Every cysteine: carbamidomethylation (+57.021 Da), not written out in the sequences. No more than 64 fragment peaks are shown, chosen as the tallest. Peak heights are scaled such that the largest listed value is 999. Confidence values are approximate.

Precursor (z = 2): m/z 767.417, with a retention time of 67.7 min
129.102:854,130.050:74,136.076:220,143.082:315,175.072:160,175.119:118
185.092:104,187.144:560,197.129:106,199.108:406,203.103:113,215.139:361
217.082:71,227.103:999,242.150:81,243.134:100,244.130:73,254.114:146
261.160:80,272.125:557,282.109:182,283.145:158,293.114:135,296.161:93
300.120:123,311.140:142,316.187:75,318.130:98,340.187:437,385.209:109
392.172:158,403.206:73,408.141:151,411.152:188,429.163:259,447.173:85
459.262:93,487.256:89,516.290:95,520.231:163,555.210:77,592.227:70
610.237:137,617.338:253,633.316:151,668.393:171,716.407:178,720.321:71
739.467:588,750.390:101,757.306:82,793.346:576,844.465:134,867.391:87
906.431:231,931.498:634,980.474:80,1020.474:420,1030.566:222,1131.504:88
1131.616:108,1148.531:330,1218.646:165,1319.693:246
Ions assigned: 175.119 y(1) | 403.206 y(3) | 516.290 y(4) | 617.338 y(5) | 716.407 y(6) | 844.465 y(7) | 931.498 y(8) | 1030.566 y(9) | 1218.646 y(11) | 1319.693 y(12) | 215.139 b(2) | 316.187 b(3) | 197.129 b(2)-H2O | 385.209 b(4)-H2O | 187.144 a(2)
Top hit: TITSTVSQVTLNNR 99%
Formula: C63H112N20O24; Bonds covered: 10 of 13; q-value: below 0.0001; From protein: Autotransporter beta-domain protein (HMPREF0397_0488, D5RBA3); Species: Fusobacterium nucleatum
Probably mixed in: AAEIQNICLQCGR (2+, m/z 766.87): 143.082 b(2) | 272.125 b(3) | 392.172 y(3) | 520.231 y(4) | 633.316 y(5) | 793.346 y(6) | 906.431 y(7) | 1020.474 y(8) | 1148.531 y(9)

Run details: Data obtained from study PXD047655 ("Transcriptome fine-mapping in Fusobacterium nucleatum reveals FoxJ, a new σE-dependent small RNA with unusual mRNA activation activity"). The sample analysed here came from Fusobacterium nucleatum subsp. nucleatum ATCC 23726. Conditions of this sample: strain: ATCC 23726; material: cells; genome: NZ_CP028109.1. Enzyme used for proteolysis: trypsin. Mass spectrometer Orbitrap Fusion, fragmentation HCD.